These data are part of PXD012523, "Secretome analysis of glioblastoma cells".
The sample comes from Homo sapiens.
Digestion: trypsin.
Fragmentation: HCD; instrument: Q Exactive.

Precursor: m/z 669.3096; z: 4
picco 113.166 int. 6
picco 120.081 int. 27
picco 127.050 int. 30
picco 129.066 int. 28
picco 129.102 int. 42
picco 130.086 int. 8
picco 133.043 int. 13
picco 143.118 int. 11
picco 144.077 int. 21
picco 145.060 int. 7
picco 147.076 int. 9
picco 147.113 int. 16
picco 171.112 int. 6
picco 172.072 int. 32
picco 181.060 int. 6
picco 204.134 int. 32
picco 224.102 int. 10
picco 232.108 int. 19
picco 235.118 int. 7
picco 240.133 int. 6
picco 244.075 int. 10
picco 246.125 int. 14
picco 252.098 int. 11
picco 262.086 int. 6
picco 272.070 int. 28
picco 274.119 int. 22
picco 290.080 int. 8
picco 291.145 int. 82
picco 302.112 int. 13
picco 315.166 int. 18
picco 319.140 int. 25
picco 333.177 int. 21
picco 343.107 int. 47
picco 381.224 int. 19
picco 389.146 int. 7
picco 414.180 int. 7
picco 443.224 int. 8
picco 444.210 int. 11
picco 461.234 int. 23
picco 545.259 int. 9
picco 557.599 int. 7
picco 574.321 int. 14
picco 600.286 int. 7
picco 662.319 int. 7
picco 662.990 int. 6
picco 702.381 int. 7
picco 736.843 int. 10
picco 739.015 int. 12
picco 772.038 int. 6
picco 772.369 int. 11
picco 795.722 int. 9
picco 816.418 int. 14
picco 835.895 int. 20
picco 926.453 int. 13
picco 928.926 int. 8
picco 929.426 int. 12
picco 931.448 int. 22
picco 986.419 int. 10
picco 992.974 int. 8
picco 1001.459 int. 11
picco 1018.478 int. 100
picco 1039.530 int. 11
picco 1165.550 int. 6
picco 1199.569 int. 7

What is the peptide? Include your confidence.
EC[Carbamidomethyl]AVTEKGEPTC[Carbamidomethyl]LC[Carbamidomethyl]IEQC[Carbamidomethyl]KPHK (0.99)

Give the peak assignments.
147.113 y1 +K, 381.224 y3 +PH, 926.453 y7, 1039.530 y8 +I, 1199.569 y9 +C[Carbamidomethyl], 600.286 y9^2+, 736.843 y11^2+ +C[Carbamidomethyl]L, 835.895 y13^2+ +PT, 557.599 y13^3+, 928.926 y15^2+ +GE, 992.974 y16^2+ +K, 662.319 y16^3+, 739.015 y18^3+ +TE, 772.038 y19^3+ +V, 795.722 y20^3+ +A, 290.080 b2 +EC[Carbamidomethyl], 129.102 y1-H2O, 130.086 y1-NH3, 272.070 b2-H2O, 343.107 b3-H2O, 986.419 b9-H2O, 262.086 a2, 315.166 EKG internal, 444.210 EKGE internal, 133.043 imm C(cam), 772.369 y19^3+ iso1, 929.426 y15^2+ iso1

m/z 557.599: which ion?
The m/z 557.599 peak is y13^3+, meaning the last 13 residues (PTCLCIEQCKPHK), charge 3+.

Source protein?
Follistatin-related protein 1 (FSTL1, Q12841), residues 41 to 62.